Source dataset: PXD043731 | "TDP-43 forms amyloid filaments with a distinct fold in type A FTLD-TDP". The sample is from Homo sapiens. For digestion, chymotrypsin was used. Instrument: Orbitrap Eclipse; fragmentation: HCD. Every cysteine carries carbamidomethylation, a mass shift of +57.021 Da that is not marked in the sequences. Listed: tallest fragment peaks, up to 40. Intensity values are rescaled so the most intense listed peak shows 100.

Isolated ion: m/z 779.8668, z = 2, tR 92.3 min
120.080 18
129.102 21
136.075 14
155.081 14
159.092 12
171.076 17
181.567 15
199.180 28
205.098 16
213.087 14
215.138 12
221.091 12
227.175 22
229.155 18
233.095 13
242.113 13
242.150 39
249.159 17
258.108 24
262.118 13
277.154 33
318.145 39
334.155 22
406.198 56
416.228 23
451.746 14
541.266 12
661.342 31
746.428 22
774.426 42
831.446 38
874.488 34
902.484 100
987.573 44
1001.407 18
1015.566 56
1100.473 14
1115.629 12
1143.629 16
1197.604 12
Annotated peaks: y8+ = 1001.407 | y9+ +V = 1100.473 | b2+ +IL = 227.175 | a2+ = 199.180
Best hit: ILTMVDDMLQENH [40%]; something else [60%]